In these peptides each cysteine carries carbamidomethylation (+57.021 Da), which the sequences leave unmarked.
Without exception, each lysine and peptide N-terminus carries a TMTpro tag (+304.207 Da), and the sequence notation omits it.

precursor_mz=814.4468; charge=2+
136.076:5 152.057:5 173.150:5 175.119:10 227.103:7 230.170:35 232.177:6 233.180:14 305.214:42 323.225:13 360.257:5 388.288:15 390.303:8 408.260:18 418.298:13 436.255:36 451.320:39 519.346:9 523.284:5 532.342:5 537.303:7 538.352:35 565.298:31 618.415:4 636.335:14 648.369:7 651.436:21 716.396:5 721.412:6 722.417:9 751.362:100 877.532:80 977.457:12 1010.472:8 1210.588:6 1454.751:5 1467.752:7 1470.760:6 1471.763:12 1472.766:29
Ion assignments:
451.320: y1 +K
538.352: y2 +S
651.436: y3 +L
877.532: y5 +PE
436.255: b1 +M
565.298: b2 +E
636.335: b3 +A
751.362: b4 +D
977.457: b6 +PE
408.260: a1
537.303: a2
227.103: int PE
305.214: whole tag
Match: MEADPELSK (confidence 0.99)
Modified residues: only the fixed ones
Monoisotopic mass: 1626.8784 Da
Intensity explained: 63%
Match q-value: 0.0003
Protein match: U5 small nuclear ribonucleoprotein 200 kDa helicase (Snrnp200, Q6P4T2)
Location: 350-358
Stretches of unproven order: P5-E6

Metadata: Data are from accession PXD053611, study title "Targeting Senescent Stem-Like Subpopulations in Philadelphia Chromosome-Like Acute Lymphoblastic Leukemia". Sample species: Mus musculus. Experimental condition: run type: fraction series; material: leukemia cells from xenograft; health: CRLF2-rearranged Ph-like B-cell acute lymphoblastic leukemia; treatment: ruxolitinib in vivo; extract: TiO2 phosphopeptide enrichment; mixed channels: ruxolitinib 0, 3, 7, 28, 56 days in two xenograft models; fraction: 20. The digesting enzyme was trypsin. Fragmentation by HCD; spectra measured on Q Exactive HF.